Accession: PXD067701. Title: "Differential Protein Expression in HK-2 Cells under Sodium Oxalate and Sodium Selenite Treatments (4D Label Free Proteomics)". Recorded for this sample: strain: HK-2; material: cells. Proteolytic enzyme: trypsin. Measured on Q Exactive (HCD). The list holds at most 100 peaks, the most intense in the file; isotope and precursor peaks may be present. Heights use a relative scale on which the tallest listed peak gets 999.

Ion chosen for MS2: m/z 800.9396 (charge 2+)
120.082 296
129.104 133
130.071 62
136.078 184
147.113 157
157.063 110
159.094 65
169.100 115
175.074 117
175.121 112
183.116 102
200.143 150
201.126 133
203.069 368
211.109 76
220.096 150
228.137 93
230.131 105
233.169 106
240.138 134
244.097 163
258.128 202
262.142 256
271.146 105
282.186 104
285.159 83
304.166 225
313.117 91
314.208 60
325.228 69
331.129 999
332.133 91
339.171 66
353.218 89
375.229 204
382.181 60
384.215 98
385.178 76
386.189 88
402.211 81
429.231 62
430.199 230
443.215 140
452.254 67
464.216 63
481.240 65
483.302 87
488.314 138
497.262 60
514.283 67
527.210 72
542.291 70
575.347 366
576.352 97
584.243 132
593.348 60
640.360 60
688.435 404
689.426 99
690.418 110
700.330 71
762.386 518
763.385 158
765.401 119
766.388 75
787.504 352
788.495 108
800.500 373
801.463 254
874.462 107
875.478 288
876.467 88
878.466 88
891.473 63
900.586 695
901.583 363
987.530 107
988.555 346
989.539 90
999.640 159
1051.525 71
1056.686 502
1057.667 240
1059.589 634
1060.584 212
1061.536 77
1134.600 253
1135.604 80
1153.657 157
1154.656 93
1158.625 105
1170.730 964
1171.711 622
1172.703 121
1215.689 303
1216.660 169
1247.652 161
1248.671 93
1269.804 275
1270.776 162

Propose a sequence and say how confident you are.
#1 AWQGVALLPFVDER (prob. 99%)

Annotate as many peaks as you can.
- 1059.589: y9+
- 762.386: y6+
- 988.555: y8+
- 1215.689: y11+
- 120.082: imm. F
- 875.478: y7+
- 304.166: y2+
- 1060.584: y9+ M+1
- 258.128: b2+
- 763.385: y6+ M+1
- 443.215: b4+
- 175.121: y1+
- 230.131: a2+
- 386.189: b3+
- 159.094: imm. W
- 429.231: y7-H2O++

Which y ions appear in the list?
y1, y2, y6, y7, y8, y9 and y11.